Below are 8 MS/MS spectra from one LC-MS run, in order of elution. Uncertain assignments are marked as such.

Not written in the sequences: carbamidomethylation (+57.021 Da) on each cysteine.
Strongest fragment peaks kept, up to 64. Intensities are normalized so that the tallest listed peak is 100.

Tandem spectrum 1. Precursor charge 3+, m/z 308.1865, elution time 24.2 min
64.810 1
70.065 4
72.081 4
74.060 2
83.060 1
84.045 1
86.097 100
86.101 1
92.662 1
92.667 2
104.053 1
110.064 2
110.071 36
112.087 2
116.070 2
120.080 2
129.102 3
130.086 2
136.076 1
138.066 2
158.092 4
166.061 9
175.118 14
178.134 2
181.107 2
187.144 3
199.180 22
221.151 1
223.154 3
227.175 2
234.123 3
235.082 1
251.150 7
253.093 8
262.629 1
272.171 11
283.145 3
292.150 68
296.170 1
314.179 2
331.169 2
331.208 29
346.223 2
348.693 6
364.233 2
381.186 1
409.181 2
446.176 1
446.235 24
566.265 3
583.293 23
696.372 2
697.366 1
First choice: LLIHDGVR
Reliability: 99%
Matched peaks: 72.081 is imm V | 86.097 is imm L/I | 110.071 is imm H | 112.087 is imm R-NH3 | 158.092 is y1-NH3 | 175.118 is y1 | 199.180 is a2 | 223.154 is internal IH-CO | 227.175 is b2 | 251.150 is internal IH | 253.093 is internal HD | 283.145 is y5-H2O^2+ | 292.150 is y5^2+ | 314.179 is y3-NH3 | 331.208 is y3 | 348.693 is y6^2+ | 364.233 is internal LIH | 409.181 is internal HDGV | 446.235 is y4 | 566.265 is y5-NH3 | 583.293 is y5 | 696.372 is y6

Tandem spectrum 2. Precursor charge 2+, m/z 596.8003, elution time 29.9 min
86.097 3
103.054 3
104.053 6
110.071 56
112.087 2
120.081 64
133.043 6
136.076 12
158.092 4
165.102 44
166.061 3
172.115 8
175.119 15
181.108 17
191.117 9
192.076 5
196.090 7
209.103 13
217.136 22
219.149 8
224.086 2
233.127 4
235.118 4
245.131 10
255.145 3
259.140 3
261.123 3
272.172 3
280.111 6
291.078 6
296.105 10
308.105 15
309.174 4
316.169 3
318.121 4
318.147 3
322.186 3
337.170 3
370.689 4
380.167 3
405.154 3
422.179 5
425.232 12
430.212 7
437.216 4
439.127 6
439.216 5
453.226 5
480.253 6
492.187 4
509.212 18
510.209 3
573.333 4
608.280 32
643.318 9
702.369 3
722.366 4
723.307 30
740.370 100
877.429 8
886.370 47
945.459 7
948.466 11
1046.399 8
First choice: MLAHPYGFTR
Reliability: 99%
Matched peaks: 86.097 is imm L/I | 104.053 is imm M | 110.071 is imm H | 112.087 is imm R-NH3 | 120.081 is imm F | 136.076 is imm Y | 158.092 is y1-NH3 | 175.119 is y1 | 181.108 is internal AH-CO | 209.103 is internal AH | 217.136 is a2 | 233.127 is internal PY-CO | 235.118 is internal HP | 245.131 is b2 | 259.140 is y2-NH3 | 261.123 is internal PY | 316.169 is b3 | 322.186 is internal LAH | 370.689 is y6^2+ | 425.232 is a4 | 430.212 is y7-H2O^2+ | 439.216 is y7^2+ | 453.226 is b4 | 480.253 is y4 | 643.318 is y5 | 722.366 is y6-H2O | 740.370 is y6 | 877.429 is y7 | 948.466 is y8

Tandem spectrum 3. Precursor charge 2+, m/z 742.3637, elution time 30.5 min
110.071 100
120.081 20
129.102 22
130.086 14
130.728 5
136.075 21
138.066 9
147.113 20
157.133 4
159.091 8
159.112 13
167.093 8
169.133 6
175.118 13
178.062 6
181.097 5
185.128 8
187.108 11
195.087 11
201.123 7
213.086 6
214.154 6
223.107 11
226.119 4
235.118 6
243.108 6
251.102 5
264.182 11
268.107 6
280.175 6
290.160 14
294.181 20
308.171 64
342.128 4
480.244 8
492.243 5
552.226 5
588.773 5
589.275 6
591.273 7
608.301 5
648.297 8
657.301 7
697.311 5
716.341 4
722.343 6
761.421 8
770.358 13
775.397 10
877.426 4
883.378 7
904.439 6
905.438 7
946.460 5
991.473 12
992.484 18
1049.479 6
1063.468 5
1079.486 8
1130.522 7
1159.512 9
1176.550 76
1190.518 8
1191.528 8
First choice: LGHPDT(+27.99)LNQGEFK
Reliability: 85%
Competing matches: anything else, 15%
Matched peaks: 110.071 is imm H | 120.081 is imm F | 129.102 is y1-H2O | 130.086 is y1-NH3 | 147.113 is y1 | 167.093 is internal GH-CO | 195.087 is internal GH | 213.086 is internal PD | 235.118 is internal HP | 243.108 is internal NQ | 280.175 is a3 | 290.160 is b3-H2O | 294.181 is y2 | 308.171 is b3 | 342.128 is internal PDT(+27.99) | 480.244 is y4 | 588.773 is y10^2+ | 589.275 is y10^2+ iso1 | 591.273 is y5-NH3 | 608.301 is y5 | 648.297 is y11-H2O^2+ | 657.301 is y11^2+ | 697.311 is internal PDT(+27.99)LNQ | 722.343 is y6 | 946.460 is y8-H2O | 1079.486 is y9 | 1159.512 is y10-NH3 | 1176.550 is y10

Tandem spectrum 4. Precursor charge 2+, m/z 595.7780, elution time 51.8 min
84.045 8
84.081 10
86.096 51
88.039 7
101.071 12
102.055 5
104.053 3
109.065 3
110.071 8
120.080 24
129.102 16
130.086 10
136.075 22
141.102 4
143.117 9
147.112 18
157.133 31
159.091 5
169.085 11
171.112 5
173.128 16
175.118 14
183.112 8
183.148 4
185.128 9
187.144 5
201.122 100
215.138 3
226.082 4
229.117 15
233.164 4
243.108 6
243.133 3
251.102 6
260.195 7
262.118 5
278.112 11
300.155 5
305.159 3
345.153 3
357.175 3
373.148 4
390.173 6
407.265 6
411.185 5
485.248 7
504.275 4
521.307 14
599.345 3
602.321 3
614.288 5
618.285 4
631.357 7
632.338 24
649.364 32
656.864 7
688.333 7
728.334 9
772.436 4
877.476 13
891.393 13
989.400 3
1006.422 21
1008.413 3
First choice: ALDYNEYFR
Reliability: 99%
Matched peaks: 84.045 is imm E-H2O | 86.096 is imm L/I | 88.039 is imm D | 102.055 is imm E | 120.080 is imm F | 136.075 is imm Y | 157.133 is a2 | 175.118 is y1 | 185.128 is b2 | 300.155 is b3 | 305.159 is y2-NH3 | 485.248 is y3 | 614.288 is y4 | 728.334 is y5 | 891.393 is y6 | 989.400 is y7-NH3 | 1006.422 is y7

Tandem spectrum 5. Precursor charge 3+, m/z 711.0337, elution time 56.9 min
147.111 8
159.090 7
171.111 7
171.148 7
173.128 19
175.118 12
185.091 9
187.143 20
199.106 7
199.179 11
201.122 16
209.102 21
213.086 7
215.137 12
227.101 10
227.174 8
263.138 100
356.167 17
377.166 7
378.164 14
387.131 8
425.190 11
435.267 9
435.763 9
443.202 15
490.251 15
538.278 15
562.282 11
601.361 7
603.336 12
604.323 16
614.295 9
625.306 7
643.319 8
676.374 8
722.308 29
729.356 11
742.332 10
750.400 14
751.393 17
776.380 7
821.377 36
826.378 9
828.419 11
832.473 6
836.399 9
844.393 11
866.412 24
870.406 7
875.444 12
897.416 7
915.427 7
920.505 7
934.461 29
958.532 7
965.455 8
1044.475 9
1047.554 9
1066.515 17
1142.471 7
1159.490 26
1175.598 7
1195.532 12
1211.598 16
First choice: TLKPECVQQLLVCSQEAK
Reliability: 99%
Matched peaks: 147.111 is y1 | 187.143 is a2 | 201.122 is y2-NH3 | 215.137 is b2 | 387.131 is internal PEC | 562.282 is y5 | 643.319 is y11-H2O^2+ | 722.308 is y6 | 729.356 is b6 | 821.377 is y7 | 828.419 is b7 | 934.461 is y8 | 1047.554 is y9 | 1066.515 is b9-H2O | 1175.598 is y10

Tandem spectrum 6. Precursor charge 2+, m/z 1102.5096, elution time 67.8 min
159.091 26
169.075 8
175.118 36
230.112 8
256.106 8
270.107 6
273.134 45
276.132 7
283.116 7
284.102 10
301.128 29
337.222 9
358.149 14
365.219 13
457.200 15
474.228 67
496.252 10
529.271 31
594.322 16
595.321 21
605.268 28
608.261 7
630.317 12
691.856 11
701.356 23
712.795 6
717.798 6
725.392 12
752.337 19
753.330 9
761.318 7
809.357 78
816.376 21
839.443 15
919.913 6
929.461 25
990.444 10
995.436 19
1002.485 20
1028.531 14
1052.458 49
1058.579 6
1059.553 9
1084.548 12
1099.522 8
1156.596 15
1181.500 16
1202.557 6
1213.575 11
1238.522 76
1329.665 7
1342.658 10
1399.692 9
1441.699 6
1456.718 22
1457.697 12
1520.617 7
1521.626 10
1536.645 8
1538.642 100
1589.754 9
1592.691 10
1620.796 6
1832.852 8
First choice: SDLGPS(+27.99)YGGWQVLDATPQER
Reliability: 45%
Competing matches: S(+27.99)DLGPSYGGWQVLDATPQER, 35%; (+27.99)-SDLGPSYGGWQVLDATPQER, 5%; anything else, 15%
The peaks do not settle the modification site.
Matched peaks for the first candidate: 159.091 is imm W | 175.118 is y1 | 270.107 is internal GPS(+27.99) | 301.128 is internal GGW | 529.271 is y4 | 630.317 is y5 | 701.356 is y6 | 816.376 is y7 | 929.461 is y8 | 1028.531 is y9 | 1156.596 is y10 | 1342.658 is y11 | 1399.692 is y12 | 1456.718 is y13

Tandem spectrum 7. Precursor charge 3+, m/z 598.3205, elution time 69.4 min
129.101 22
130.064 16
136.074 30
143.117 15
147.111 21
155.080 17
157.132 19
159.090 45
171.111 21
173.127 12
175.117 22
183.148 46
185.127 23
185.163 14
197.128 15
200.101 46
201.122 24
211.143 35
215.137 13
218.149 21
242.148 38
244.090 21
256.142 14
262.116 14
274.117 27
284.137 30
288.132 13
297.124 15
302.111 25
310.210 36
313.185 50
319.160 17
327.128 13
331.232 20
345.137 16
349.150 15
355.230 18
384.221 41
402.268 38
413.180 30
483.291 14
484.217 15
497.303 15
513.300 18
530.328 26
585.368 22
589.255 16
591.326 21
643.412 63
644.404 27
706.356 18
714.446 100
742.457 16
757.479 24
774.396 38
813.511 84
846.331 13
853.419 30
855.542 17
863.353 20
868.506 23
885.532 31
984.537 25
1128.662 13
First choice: GGFSSTQDTVVALQALAK
Reliability: 99%
Matched peaks: 129.101 is y1-H2O | 147.111 is y1 | 201.122 is y2-NH3 | 218.149 is y2 | 262.116 is b3 | 313.185 is internal ALQ | 327.128 is internal TQD-H2O | 331.232 is y3 | 345.137 is internal TQD | 349.150 is b4 | 384.221 is internal ALQA | 402.268 is y4 | 513.300 is y5-NH3 | 530.328 is y5 | 643.412 is y6 | 714.446 is y7 | 813.511 is y8 | 863.353 is b9-H2O | 1128.662 is y11

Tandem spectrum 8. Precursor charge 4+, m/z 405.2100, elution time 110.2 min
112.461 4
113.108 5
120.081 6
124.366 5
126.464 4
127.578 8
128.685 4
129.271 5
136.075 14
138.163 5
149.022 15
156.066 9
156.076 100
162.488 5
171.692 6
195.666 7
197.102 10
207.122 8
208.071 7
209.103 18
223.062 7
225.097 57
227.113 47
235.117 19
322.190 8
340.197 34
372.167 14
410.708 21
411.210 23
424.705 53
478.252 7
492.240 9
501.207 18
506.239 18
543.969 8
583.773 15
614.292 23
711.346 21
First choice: SHFELPHYPGLLAH
Reliability: 99%
Matched peaks: 120.081 is imm F | 136.075 is imm Y | 156.076 is y1 | 197.102 is a2 | 207.122 is internal PH-CO | 209.103 is y2-H2O | 225.097 is b2 | 227.113 is y2 | 235.117 is internal PH | 340.197 is y3 | 372.167 is b3 | 424.705 is b7^2+ | 501.207 is b4 | 506.239 is b8^2+ | 614.292 is b5 | 711.346 is b6

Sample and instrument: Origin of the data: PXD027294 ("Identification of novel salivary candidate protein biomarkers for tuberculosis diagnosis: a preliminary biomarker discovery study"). The sample was obtained from Homo sapiens. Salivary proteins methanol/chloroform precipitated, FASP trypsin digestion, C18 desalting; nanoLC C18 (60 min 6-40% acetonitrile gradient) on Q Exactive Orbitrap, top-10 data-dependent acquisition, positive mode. Cleavage enzyme: trypsin. The measurements used Q Exactive as the mass spectrometer and HCD for fragmentation.